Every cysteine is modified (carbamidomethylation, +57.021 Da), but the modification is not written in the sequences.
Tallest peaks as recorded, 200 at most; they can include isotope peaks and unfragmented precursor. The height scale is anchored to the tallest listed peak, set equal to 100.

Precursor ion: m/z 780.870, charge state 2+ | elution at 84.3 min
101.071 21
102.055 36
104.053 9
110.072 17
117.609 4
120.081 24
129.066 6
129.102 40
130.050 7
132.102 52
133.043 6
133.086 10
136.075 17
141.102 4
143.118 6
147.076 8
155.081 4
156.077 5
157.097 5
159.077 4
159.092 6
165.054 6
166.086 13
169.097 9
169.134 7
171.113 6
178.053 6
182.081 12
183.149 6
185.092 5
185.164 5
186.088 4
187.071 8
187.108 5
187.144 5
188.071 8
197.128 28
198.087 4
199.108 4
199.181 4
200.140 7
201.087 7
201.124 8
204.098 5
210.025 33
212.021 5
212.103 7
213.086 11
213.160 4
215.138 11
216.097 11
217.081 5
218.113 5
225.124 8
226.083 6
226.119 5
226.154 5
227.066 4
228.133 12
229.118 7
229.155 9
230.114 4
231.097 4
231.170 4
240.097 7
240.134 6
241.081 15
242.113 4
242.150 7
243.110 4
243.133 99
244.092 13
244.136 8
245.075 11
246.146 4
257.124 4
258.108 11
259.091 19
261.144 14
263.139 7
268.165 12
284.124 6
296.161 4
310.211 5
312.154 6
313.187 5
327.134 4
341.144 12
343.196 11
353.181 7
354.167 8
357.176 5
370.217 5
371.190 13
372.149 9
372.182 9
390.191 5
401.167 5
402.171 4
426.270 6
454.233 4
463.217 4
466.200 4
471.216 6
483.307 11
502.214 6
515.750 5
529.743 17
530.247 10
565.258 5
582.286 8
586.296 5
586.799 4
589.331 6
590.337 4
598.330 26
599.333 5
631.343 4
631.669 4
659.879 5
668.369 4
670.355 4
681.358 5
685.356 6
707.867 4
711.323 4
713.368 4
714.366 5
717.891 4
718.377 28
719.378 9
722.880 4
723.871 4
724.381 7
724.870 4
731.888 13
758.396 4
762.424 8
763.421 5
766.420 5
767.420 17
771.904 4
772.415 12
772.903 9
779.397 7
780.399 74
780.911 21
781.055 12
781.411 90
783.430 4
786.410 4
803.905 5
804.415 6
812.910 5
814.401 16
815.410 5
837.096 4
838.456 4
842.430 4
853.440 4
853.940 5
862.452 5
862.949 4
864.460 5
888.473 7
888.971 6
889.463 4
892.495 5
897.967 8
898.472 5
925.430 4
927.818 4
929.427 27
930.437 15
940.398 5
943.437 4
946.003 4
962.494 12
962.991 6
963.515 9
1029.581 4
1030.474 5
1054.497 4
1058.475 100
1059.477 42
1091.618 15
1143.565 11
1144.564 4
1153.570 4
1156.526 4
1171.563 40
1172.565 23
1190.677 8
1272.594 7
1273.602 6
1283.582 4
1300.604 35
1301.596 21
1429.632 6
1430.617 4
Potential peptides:
* RNVLDSEDEIEEL: 0.99
PTMs: none
Calculated mass: 1559.7315 Da
Cleavages seen: 10 of 12
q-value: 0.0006
Taxon: Homo sapiens
Fragment matches: 102.055 Imm-E, 132.102 y1, 243.133 y2-H2O, 244.136 y2-H2O iso1, 261.144 y2, 370.217 b3, 372.182 y3-H2O, 390.191 y3, 483.307 b4, 529.743 b9^2, 530.247 b9^2 iso1, 598.330 b5, 599.333 b5 iso1, 685.356 b6, 786.410 a7, 814.401 b7, 815.410 b7 iso1, 929.427 b8, 930.437 b8 iso1, 1030.474 a9, 1058.475 b9, 1059.477 b9 iso1, 1143.565 a10, 1144.564 a10 iso1, 1153.570 b10-H2O, 1171.563 b10, 1172.565 b10 iso1, 1272.594 y11-H2O, 1273.602 y11-H2O iso1, 1283.582 b11-NH3, 1300.604 b11, 1301.596 b11 iso1, 1429.632 b12

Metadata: Taxon: Homo sapiens. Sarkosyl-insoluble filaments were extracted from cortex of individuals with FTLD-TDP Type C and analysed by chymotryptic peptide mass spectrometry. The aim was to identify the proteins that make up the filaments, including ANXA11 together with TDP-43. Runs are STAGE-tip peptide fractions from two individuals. The protease here was chymotrypsin. Mass spectrometer: Q Exactive Plus. Fragmentation method: HCD.